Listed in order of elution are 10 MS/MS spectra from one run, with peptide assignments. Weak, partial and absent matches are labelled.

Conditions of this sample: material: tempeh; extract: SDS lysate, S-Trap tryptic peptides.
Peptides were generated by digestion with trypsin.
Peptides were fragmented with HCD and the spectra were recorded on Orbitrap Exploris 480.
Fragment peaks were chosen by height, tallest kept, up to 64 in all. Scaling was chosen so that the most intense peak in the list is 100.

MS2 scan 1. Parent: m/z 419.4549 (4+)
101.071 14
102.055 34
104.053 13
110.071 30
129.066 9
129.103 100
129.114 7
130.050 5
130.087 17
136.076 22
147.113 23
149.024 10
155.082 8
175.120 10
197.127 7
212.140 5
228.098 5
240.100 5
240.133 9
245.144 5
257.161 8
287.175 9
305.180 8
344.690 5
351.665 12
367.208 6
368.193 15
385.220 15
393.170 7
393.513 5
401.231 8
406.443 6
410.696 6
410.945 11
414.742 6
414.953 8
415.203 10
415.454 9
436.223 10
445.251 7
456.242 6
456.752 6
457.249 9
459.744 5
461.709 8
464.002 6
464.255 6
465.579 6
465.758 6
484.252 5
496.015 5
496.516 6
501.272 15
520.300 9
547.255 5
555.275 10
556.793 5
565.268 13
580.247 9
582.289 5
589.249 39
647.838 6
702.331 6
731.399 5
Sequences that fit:
#1 KQQLGS[Dehydrated]EGYHEMGTK	tentative
#2 KQQLGSE[Dehydrated]GYHEMGTK	doubtful
Fragment assignments under the best match:
101.071 14 Q immonium
102.055 34 E immonium
104.053 13 M immonium
110.071 30 H immonium
129.066 9 ?
129.103 100 y1-H2O
129.114 7 ?
130.050 5 ?
130.087 17 y1-NH3
136.076 22 Y immonium
147.113 23 y1
149.024 10 ?
155.082 8 ?
175.120 10 ?
197.127 7 ?
212.140 5 ?
228.098 5 ?
240.100 5 ?
240.133 9 b2-NH3
245.144 5 ?
257.161 8 b2
287.175 9 y3-H2O
305.180 8 y3
344.690 5 ?
351.665 12 y6++
367.208 6 b3-H2O
368.193 15 b3-NH3
385.220 15 b3
393.170 7 y11+++
393.513 5 ?
401.231 8 ?
406.443 6 ?
410.696 6 ?
410.945 11 ?
414.742 6 ?
414.953 8 parent-H2O++++
415.203 10 parent-NH3++++
415.454 9 parent-NH3++++ isotope
436.223 10 y4
445.251 7 ?
456.242 6 ?
456.752 6 ?
457.249 9 ?
459.744 5 ?
461.709 8 y8++
464.002 6 ?
464.255 6 ?
465.579 6 ?
465.758 6 ?
484.252 5 ?
496.015 5 ?
496.516 6 ?
501.272 15 ?
520.300 9 ?
547.255 5 y5-H2O
555.275 10 ?
556.793 5 ?
565.268 13 y5
580.247 9 y11-H2O++
582.289 5 ?
589.249 39 y11++
647.838 6 ?
702.331 6 y6
731.399 5 ?

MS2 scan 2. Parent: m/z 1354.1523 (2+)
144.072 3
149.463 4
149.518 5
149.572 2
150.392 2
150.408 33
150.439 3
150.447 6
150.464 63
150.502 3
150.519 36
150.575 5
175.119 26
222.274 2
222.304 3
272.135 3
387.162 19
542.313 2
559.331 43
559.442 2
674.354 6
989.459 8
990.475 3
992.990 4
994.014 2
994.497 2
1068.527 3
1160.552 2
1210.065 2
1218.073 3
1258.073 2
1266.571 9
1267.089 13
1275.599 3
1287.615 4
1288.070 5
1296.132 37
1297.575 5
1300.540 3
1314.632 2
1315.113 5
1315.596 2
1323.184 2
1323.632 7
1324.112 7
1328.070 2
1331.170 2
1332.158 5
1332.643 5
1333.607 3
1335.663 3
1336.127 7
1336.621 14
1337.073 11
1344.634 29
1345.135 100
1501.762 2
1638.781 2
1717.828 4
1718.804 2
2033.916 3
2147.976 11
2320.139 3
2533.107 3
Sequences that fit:
#1 DRDFGVVAEQQQQHHQEDQQKR with an M+1 precursor	leaning
Fragment assignments:
144.072 3 ?
149.463 4 ?
149.518 5 ?
149.572 2 ?
150.392 2 ?
150.408 33 ?
150.439 3 ?
150.447 6 ?
150.464 63 ?
150.502 3 ?
150.519 36 ?
150.575 5 ?
175.119 26 y1
222.274 2 ?
222.304 3 ?
272.135 3 b2
387.162 19 b3
542.313 2 y4-NH3
559.331 43 y4
559.442 2 ?
674.354 6 y5
989.459 8 b9
990.475 3 ?
992.990 4 ?
994.014 2 ?
994.497 2 ?
1068.527 3 y8
1160.552 2 y19++
1210.065 2 ?
1218.073 3 y20++
1258.073 2 b21-NH3++
1266.571 9 b21++
1267.089 13 ?
1275.599 3 ?
1287.615 4 y21-NH3++
1288.070 5 ?
1296.132 37 y21++
1297.575 5 ?
1300.540 3 ?
1314.632 2 ?
1315.113 5 ?
1315.596 2 ?
1323.184 2 ?
1323.632 7 ?
1324.112 7 ?
1328.070 2 ?
1331.170 2 ?
1332.158 5 ?
1332.643 5 ?
1333.607 3 ?
1335.663 3 ?
1336.127 7 ?
1336.621 14 ?
1337.073 11 ?
1344.634 29 parent-H2O++
1345.135 100 parent-NH3++
1501.762 2 ?
1638.781 2 b14
1717.828 4 y13
1718.804 2 ?
2033.916 3 ?
2147.976 11 b18
2320.139 3 y19
2533.107 3 ?

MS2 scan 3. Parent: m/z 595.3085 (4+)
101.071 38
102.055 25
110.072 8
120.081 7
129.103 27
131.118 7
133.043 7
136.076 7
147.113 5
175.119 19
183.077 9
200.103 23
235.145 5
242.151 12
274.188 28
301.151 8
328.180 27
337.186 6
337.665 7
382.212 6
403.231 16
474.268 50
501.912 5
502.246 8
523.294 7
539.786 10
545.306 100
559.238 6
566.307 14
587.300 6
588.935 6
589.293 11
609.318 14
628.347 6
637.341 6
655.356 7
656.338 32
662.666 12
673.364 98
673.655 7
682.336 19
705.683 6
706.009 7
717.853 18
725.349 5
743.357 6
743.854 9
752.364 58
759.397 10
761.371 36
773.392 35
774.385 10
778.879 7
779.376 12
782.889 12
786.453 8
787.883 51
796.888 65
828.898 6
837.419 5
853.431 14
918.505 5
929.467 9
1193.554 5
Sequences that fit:
#1 AQTVGHKPVDQSDASAIQAAEVR	confident
PTMs: none | Bond coverage: 12 of 22 | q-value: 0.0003 | Order not fixed by the main ion series: A1-Q2, V4-D13
Fragment assignments:
101.071 38 Q immonium
102.055 25 E immonium
110.072 8 H immonium
120.081 7 ?
129.103 27 ?
131.118 7 ?
133.043 7 ?
136.076 7 ?
147.113 5 ?
175.119 19 y1
183.077 9 b2-NH3
200.103 23 b2
235.145 5 ?
242.151 12 int(IQ)
274.188 28 y2
301.151 8 b3
328.180 27 y6-H2O++
337.186 6 y6++
337.665 7 ?
382.212 6 b4-H2O
403.231 16 y3
474.268 50 y4
501.912 5 ?
502.246 8 ?
523.294 7 ?
539.786 10 ?
545.306 100 y5
559.238 6 ?
566.307 14 ?
587.300 6 ?
588.935 6 ?
589.293 11 ?
609.318 14 ?
628.347 6 ?
637.341 6 ?
655.356 7 y6-H2O
656.338 32 y6-NH3
662.666 12 ?
673.364 98 y6
673.655 7 ?
682.336 19 b13++
705.683 6 ?
706.009 7 ?
717.853 18 b14++
725.349 5 ?
743.357 6 ?
743.854 9 ?
752.364 58 b15-H2O++
759.397 10 ?
761.371 36 b15++
773.392 35 ?
774.385 10 ?
778.879 7 ?
779.376 12 ?
782.889 12 ?
786.453 8 y7
787.883 51 b16-H2O++
796.888 65 b16++
828.898 6 ?
837.419 5 ?
853.431 14 b17++
918.505 5 ?
929.467 9 ?
1193.554 5 ?

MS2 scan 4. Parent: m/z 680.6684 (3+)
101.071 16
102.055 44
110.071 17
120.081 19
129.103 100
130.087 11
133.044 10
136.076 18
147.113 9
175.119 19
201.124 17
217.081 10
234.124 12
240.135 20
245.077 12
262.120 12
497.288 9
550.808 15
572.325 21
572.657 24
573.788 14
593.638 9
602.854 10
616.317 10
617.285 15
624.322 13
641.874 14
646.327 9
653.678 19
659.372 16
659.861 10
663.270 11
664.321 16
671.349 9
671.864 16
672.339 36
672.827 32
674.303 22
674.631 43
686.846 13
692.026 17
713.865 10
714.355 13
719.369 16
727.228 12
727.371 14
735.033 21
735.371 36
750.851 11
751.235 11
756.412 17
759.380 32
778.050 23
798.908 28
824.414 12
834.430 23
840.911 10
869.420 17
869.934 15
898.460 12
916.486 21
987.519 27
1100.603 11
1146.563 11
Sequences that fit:
#1 N[Deamidated]EQAGLVGHRDVTDVTGDR	tentative
#2 NEQAGLVGHRDVTDVTGDR with an M+1 precursor	doubtful
Fragment assignments under the best match:
101.071 16 Q immonium
102.055 44 E immonium
110.071 17 H immonium
120.081 19 ?
129.103 100 ?
130.087 11 ?
133.044 10 ?
136.076 18 ?
147.113 9 ?
175.119 19 y1
201.124 17 ?
217.081 10 a2
234.124 12 ?
240.135 20 ?
245.077 12 b2
262.120 12 ?
497.288 9 ?
550.808 15 ?
572.325 21 ?
572.657 24 ?
573.788 14 ?
593.638 9 ?
602.854 10 ?
616.317 10 ?
617.285 15 ?
624.322 13 ?
641.874 14 ?
646.327 9 ?
653.678 19 ?
659.372 16 ?
659.861 10 ?
663.270 11 ?
664.321 16 y12++
671.349 9 ?
671.864 16 ?
672.339 36 ?
672.827 32 ?
674.303 22 ?
674.631 43 ?
686.846 13 ?
692.026 17 ?
713.865 10 y13++
714.355 13 ?
719.369 16 ?
727.228 12 ?
727.371 14 ?
735.033 21 ?
735.371 36 ?
750.851 11 ?
751.235 11 ?
756.412 17 ?
759.380 32 ?
778.050 23 ?
798.908 28 y15++
824.414 12 ?
834.430 23 y16++
840.911 10 ?
869.420 17 ?
869.934 15 ?
898.460 12 y17++
916.486 21 ?
987.519 27 ?
1100.603 11 ?
1146.563 11 ?

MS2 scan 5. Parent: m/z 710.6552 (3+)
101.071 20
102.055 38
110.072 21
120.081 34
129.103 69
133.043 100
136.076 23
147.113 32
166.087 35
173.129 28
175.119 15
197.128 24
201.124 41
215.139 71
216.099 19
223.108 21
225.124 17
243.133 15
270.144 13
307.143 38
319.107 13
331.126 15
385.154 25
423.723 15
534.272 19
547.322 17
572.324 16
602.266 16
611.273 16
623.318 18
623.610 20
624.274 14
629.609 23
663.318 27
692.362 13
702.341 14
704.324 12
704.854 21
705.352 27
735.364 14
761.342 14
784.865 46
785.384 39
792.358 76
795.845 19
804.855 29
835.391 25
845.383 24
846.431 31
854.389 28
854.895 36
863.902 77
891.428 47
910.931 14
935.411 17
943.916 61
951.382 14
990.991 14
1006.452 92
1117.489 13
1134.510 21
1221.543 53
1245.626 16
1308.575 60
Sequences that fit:
#1 ELC[Carbamidomethyl]GTC[Carbamidomethyl]YTDMITHGNKTK with an M+1 precursor	fairly confident
PTMs: carbamidomethylation on C3 and carbamidomethylation on C6 | Bond coverage: 8 of 17 | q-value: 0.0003 | Order not fixed by the main ion series: E1-L2, T8-H13, G14-T17
Fragment assignments:
101.071 20 ?
102.055 38 a1
110.072 21 H immonium
120.081 34 ?
129.103 69 y1-H2O
133.043 100 C(cam) immonium
136.076 23 Y immonium
147.113 32 y1
166.087 35 ?
173.129 28 ?
175.119 15 ?
197.128 24 ?
201.124 41 ?
215.139 71 a2
216.099 19 ?
223.108 21 ?
225.124 17 b2-H2O
243.133 15 b2
270.144 13 ?
307.143 38 ?
319.107 13 int(C[Carbamidomethyl]GT)
331.126 15 ?
385.154 25 b3-H2O
423.723 15 ?
534.272 19 ?
547.322 17 y5
572.324 16 ?
602.266 16 ?
611.273 16 ?
623.318 18 y11++
623.610 20 ?
624.274 14 ?
629.609 23 y16+++
663.318 27 ?
692.362 13 ?
702.341 14 ?
704.324 12 parent-H2O+++
704.854 21 y12++
705.352 27 y12++ isotope
735.364 14 ?
761.342 14 ?
784.865 46 y13++
785.384 39 ?
792.358 76 ?
795.845 19 ?
804.855 29 ?
835.391 25 y14++
845.383 24 ?
846.431 31 ?
854.389 28 ?
854.895 36 y15-H2O++
863.902 77 y15++
891.428 47 ?
910.931 14 ?
935.411 17 y16-NH3++
943.916 61 y16++
951.382 14 ?
990.991 14 ?
1006.452 92 ?
1117.489 13 ?
1134.510 21 ?
1221.543 53 ?
1245.626 16 y11
1308.575 60 ?

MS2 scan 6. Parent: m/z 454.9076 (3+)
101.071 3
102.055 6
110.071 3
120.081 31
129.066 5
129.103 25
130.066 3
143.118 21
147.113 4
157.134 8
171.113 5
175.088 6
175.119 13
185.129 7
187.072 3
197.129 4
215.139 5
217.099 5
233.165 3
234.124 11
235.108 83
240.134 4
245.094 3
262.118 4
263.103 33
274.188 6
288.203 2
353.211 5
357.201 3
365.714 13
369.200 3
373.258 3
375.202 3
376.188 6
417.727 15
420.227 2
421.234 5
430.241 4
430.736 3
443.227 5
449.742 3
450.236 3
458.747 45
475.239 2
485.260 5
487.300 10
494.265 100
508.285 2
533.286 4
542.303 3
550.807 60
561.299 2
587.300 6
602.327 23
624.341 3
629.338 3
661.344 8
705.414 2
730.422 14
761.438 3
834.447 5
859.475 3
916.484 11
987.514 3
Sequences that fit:
#1 N[Deamidated]FLAGEKDNVVR	confident
PTMs: deamidation on N1 | Bond coverage: 10 of 11 | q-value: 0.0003 | Order not fixed by the main ion series: G5-E6
Fragment assignments:
101.071 3 int(AG-CO)
102.055 6 E immonium
110.071 3 ?
120.081 31 F immonium
129.066 5 int(AG)
129.103 25 ?
130.066 3 ?
143.118 21 ?
147.113 4 ?
157.134 8 int(LA-CO)
171.113 5 ?
175.088 6 ?
175.119 13 y1
185.129 7 int(LA)
187.072 3 int(GE)
197.129 4 ?
215.139 5 ?
217.099 5 ?
233.165 3 ?
234.124 11 ?
235.108 83 a2
240.134 4 ?
245.094 3 b2-H2O
262.118 4 ?
263.103 33 b2
274.188 6 y2
288.203 2 ?
353.211 5 ?
357.201 3 y6-NH3++
365.714 13 y6++
369.200 3 ?
373.258 3 y3
375.202 3 ?
376.188 6 b3
417.727 15 ?
420.227 2 ?
421.234 5 y7-H2O++
430.241 4 ?
430.736 3 ?
443.227 5 ?
449.742 3 y8-H2O++
450.236 3 y8-NH3++
458.747 45 y8++
475.239 2 ?
485.260 5 y9-H2O++
487.300 10 y4
494.265 100 y9++
508.285 2 ?
533.286 4 ?
542.303 3 ?
550.807 60 y10++
561.299 2 ?
587.300 6 ?
602.327 23 y5
624.341 3 y11++
629.338 3 ?
661.344 8 ?
705.414 2 ?
730.422 14 y6
761.438 3 ?
834.447 5 ?
859.475 3 ?
916.484 11 y8
987.514 3 y9

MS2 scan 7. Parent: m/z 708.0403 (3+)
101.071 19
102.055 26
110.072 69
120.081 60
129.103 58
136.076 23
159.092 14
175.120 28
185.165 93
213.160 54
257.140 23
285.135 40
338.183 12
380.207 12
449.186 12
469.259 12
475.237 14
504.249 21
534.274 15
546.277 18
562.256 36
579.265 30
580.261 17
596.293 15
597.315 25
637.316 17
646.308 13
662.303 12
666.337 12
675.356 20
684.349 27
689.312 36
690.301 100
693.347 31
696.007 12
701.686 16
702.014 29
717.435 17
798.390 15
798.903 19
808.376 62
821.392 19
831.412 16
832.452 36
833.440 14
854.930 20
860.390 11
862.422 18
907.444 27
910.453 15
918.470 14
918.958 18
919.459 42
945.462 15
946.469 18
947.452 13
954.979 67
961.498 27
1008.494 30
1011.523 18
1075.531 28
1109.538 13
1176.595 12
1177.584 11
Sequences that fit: not identified

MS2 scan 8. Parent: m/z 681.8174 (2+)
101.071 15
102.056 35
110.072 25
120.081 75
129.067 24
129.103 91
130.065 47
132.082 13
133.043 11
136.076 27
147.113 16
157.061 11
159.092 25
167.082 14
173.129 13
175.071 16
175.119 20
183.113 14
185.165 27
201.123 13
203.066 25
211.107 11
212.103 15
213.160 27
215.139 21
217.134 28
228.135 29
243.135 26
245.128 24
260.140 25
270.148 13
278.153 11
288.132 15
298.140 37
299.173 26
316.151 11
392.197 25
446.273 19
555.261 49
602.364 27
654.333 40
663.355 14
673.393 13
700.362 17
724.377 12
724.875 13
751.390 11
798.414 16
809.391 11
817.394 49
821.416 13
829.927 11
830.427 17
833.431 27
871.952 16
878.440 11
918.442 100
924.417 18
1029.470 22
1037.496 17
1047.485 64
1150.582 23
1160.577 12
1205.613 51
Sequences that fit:
#1 N[Deamidated]SLETYVYNMK	confident
PTMs: deamidation on N1 | Bond coverage: 9 of 10 | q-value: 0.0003 | Order not fixed by the main ion series: N1-S2
Fragment assignments:
101.071 15 ?
102.056 35 E immonium
110.072 25 ?
120.081 75 ?
129.067 24 ?
129.103 91 y1-H2O
130.065 47 ?
132.082 13 ?
133.043 11 ?
136.076 27 Y immonium
147.113 16 y1
157.061 11 ?
159.092 25 ?
167.082 14 ?
173.129 13 ?
175.071 16 a2
175.119 20 ?
183.113 14 ?
185.165 27 ?
201.123 13 ?
203.066 25 b2
211.107 11 ?
212.103 15 ?
213.160 27 ?
215.139 21 ?
217.134 28 ?
228.135 29 ?
243.135 26 ?
245.128 24 ?
260.140 25 ?
270.148 13 ?
278.153 11 y2
288.132 15 ?
298.140 37 b3-H2O
299.173 26 ?
316.151 11 b3
392.197 25 y3
446.273 19 ?
555.261 49 y4
602.364 27 ?
654.333 40 y5
663.355 14 ?
673.393 13 ?
700.362 17 ?
724.377 12 ?
724.875 13 ?
751.390 11 ?
798.414 16 ?
809.391 11 ?
817.394 49 y6
821.416 13 ?
829.927 11 ?
830.427 17 ?
833.431 27 ?
871.952 16 ?
878.440 11 ?
918.442 100 y7
924.417 18 ?
1029.470 22 y8-H2O
1037.496 17 ?
1047.485 64 y8
1150.582 23 ?
1160.577 12 y9
1205.613 51 ?

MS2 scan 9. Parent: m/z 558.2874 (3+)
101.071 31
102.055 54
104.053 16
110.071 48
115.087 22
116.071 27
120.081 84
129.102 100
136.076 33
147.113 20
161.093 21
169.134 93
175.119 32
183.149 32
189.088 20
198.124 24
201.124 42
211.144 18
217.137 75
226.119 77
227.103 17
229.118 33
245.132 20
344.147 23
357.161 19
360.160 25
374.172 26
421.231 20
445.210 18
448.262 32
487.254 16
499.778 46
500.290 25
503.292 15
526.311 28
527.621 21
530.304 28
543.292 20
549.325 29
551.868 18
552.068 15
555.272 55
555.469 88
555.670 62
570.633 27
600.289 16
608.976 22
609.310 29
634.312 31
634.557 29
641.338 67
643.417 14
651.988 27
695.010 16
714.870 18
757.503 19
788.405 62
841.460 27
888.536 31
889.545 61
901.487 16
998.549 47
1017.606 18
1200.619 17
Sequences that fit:
#1 LMDLDSPLFN[Deamidated]TLHR	confident
PTMs: deamidation on N10 | Bond coverage: 10 of 13 | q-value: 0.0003 | Order not fixed by the main ion series: L1-M2, T11-H13
Fragment assignments:
101.071 31 ?
102.055 54 ?
104.053 16 M immonium
110.071 48 H immonium
115.087 22 ?
116.071 27 ?
120.081 84 F immonium
129.102 100 ?
136.076 33 ?
147.113 20 ?
161.093 21 ?
169.134 93 ?
175.119 32 y1
183.149 32 ?
189.088 20 ?
198.124 24 ?
201.124 42 ?
211.144 18 ?
217.137 75 a2
226.119 77 ?
227.103 17 ?
229.118 33 ?
245.132 20 b2
344.147 23 int(DLD)
357.161 19 ?
360.160 25 b3
374.172 26 ?
421.231 20 ?
445.210 18 ?
448.262 32 ?
487.254 16 ?
499.778 46 y8++
500.290 25 ?
503.292 15 ?
526.311 28 y4
527.621 21 ?
530.304 28 ?
543.292 20 y9++
549.325 29 ?
551.868 18 ?
552.068 15 ?
555.272 55 ?
555.469 88 ?
555.670 62 ?
570.633 27 ?
600.289 16 ?
608.976 22 ?
609.310 29 ?
634.312 31 ?
634.557 29 ?
641.338 67 y5
643.417 14 ?
651.988 27 ?
695.010 16 ?
714.870 18 y12++
757.503 19 ?
788.405 62 y6
841.460 27 ?
888.536 31 ?
889.545 61 ?
901.487 16 y7
998.549 47 y8
1017.606 18 ?
1200.619 17 y10

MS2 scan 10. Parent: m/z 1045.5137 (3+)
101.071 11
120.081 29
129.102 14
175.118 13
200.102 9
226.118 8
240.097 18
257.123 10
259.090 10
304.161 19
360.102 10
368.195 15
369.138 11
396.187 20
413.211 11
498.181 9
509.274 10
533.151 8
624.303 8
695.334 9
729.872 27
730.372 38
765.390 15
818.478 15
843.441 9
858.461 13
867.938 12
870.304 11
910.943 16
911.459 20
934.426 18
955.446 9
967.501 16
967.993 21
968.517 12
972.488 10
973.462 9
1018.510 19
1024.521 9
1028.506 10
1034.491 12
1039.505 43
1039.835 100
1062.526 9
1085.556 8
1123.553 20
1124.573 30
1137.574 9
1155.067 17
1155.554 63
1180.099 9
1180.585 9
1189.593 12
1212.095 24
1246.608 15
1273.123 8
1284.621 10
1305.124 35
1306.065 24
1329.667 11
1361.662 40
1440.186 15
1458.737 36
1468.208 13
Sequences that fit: no peptide assigned